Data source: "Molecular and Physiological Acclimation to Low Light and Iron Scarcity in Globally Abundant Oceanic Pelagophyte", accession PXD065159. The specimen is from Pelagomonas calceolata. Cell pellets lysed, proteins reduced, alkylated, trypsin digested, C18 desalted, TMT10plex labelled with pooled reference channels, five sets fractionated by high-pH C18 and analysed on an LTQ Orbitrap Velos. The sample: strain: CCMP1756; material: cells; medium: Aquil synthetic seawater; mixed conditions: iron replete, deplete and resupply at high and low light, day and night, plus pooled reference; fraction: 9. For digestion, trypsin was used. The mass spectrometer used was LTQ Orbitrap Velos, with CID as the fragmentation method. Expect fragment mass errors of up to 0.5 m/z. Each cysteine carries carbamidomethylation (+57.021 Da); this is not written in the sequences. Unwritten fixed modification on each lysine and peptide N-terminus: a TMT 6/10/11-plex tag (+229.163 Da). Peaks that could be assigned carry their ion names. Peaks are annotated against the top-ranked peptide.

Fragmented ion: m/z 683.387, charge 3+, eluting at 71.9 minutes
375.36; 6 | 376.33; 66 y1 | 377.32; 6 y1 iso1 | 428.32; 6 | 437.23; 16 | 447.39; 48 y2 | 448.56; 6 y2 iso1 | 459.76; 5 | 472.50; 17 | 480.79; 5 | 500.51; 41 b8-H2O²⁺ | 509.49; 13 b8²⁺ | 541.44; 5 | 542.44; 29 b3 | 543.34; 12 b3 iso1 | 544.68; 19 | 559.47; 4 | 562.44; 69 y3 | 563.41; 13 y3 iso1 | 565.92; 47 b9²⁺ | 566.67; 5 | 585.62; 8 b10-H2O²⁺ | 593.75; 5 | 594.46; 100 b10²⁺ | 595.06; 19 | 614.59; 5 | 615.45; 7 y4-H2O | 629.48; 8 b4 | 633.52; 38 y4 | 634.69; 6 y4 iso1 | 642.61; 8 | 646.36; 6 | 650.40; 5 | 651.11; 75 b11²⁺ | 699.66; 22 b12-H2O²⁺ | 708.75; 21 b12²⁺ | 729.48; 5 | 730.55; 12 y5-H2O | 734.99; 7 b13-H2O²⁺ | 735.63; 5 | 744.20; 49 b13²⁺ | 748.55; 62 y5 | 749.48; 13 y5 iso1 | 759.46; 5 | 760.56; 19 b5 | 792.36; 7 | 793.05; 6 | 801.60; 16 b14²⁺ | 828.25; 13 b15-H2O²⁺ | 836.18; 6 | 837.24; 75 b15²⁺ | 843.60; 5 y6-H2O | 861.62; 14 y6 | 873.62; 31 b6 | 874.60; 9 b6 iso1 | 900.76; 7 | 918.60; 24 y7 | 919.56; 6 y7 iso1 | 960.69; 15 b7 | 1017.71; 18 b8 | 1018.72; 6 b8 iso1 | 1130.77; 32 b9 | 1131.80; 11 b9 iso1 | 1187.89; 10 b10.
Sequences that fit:
  NVVSMLSGLGLDADAK | 0.99
Modifications: only the fixed ones
Elemental formula: C83[13C]8H156N20[15N]2O28S
Calculated monoisotopic mass: 2047.1389 Da
Matched intensity: 86%
Bond coverage: 13 of 15
From protein: Large ribosomal subunit protein uL4c (PECAL_1P05970, A0A8J2S401)
Protein positions: 173-188
Neutral mass: 2047.139 Da
Residues whose order the peaks leave open: N1-V3